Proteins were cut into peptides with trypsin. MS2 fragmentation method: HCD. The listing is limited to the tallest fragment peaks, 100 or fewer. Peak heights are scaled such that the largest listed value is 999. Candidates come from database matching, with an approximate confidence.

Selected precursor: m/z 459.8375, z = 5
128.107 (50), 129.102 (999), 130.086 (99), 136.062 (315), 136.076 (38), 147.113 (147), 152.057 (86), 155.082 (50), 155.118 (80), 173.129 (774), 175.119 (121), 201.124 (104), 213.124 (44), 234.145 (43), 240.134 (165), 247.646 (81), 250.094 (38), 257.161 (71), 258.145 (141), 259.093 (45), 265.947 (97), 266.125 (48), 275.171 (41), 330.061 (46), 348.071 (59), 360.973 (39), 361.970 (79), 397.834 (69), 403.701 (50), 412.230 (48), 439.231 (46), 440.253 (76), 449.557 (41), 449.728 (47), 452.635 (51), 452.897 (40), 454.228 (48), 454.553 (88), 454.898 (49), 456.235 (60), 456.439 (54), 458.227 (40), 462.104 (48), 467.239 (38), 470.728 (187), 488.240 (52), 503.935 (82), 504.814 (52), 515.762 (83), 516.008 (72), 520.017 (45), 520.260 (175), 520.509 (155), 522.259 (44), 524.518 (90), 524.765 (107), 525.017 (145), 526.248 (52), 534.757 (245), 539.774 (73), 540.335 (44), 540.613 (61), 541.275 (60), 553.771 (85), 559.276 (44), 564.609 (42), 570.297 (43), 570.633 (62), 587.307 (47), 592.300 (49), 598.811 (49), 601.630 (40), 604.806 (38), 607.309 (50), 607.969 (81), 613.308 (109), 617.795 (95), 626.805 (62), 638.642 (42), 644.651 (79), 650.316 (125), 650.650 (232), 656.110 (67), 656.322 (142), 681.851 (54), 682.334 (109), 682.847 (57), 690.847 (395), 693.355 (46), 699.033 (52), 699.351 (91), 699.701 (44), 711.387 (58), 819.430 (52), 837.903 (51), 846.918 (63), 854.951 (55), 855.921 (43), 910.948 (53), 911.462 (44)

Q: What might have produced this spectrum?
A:
1. TVKEEAEKPEREAKEQ(deam)HQK - 0.98

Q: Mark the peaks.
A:
129.102,y1-H2O
130.086,y1-NH3
147.113,y1
173.129,a2
201.124,b2
257.161,y2-H2O
258.145,y2-NH3
275.171,y2
412.230,y3
440.253,b4-H2O
449.728,b8-NH3++
456.235,prec-H2O^5
456.439,prec-NH3^5
458.227,internal KEEA
541.275,y4
570.297,y14+++
570.633,y14+++ M+1
587.307,b5
613.308,y15+++
656.322,y16+++
681.851,y11-H2O++
682.334,y11-NH3++
690.847,y11++
819.430,y13++
910.948,y15-NH3++

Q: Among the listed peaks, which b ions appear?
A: b2 and b5.

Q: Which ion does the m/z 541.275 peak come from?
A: That peak, m/z 541.275, is y4: the last 4 residues (QHQK), charge 1+.

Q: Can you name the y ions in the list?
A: y1, y2, y3, y4, y11, y13, y14, y15 and y16.